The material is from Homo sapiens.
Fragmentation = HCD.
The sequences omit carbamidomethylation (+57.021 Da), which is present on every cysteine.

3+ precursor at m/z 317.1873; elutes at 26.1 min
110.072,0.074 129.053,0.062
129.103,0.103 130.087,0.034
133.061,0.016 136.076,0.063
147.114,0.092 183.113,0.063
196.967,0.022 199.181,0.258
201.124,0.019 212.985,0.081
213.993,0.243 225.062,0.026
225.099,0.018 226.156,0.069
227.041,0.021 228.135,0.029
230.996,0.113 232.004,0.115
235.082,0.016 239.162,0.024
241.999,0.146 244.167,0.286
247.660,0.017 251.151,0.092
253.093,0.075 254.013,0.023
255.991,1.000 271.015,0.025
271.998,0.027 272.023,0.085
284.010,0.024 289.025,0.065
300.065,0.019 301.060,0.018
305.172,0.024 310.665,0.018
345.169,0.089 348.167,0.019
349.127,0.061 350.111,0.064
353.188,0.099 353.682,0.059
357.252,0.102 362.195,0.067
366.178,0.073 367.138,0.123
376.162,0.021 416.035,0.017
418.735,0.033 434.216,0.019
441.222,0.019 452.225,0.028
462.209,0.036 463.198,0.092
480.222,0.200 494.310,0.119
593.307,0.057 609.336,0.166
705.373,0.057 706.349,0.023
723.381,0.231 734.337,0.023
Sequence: IINN[+0.9840]HLPK, firm
Mods: deamidation on N4
Precursor mass error: +0.8 ppm
Bonds covered: 7 of 7
From protein: Probable imidazolonepropionase (AMDHD1, Q96NU7)
Residues: 207-214
Organism: Homo sapiens
Order taken from the database: none
What each peak is: 110.07 = immonium H | 129.10 = y1-H2O | 130.09 = y1-NH3 | 147.11 = y1 | 199.18 = a2 | 226.16 = y2-H2O | 244.17 = y2 | 247.66 = y4 2+ | 305.17 = y5 2+ | 353.68 = y6-NH3 2+ | 357.25 = y3 | 362.20 = y6 2+ | 366.18 = internal-N[+0.9840]HL | 367.14 = internal-NN[+0.9840]H | 418.74 = y7 2+ | 480.22 = internal-INN[+0.9840]H | 494.31 = y4 | 593.31 = b5 | 609.34 = y5 | 706.35 = y6-NH3 | 723.38 = y6